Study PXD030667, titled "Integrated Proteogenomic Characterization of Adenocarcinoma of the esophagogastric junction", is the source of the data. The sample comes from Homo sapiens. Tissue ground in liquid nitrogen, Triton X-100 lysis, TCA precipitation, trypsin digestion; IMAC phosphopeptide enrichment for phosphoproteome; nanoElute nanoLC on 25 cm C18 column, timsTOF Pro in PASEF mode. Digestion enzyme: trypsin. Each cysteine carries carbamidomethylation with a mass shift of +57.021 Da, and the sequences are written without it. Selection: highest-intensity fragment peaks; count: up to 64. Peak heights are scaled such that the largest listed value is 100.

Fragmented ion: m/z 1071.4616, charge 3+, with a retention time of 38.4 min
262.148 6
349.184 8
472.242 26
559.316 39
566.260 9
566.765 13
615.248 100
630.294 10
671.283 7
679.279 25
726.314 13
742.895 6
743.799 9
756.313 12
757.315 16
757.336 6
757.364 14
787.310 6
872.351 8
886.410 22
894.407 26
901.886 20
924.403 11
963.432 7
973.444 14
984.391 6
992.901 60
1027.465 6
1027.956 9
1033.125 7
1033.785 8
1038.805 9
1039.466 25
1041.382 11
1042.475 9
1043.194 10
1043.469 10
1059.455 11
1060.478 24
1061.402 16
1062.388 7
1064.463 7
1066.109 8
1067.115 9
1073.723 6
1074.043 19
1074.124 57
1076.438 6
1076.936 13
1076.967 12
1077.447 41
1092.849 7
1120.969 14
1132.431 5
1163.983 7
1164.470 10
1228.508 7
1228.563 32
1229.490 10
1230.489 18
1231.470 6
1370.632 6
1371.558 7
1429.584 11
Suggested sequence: ASVVDPSTESSPAPQEGSEQPAS[+79.9663]PAS[+79.9663]PLSSR
Match confidence: 99%
Close rivals: -
Modified residues: phosphorylation on S23 and phosphorylation on S26
Elemental formula: C126H204N36O58P2
Theoretical neutral mass: 3211.3595 Da
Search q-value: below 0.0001
From protein: TBC1 domain family member 9B (TBC1D9B, Q66K14)
Protein's organism: Homo sapiens
Peak assignments:
y2: 262.148
y3: 349.184
y5: 559.316
y6: 726.314
y8: 894.407
y9: 1061.402
y10: 1132.431
y11: 1229.490
y11^2+: 615.248
y12^2+: 679.279
y13^2+: 743.799
y14^2+: 787.310
y18^2+: 992.901
y20^2+: 1076.936
y22^2+: 1163.983
y23^2+: 1228.508
b5: 472.242
b8: 757.364
b9: 886.410
b10: 973.444
b11: 1060.478
b13: 1228.563
y9-98: 963.432
y11-98^2+: 566.260
y12-98^2+: 630.294
y18-17^2+: 984.391
y20-98^2+: 1027.956
b11-18: 1042.475
precursor-98^3+: 1038.805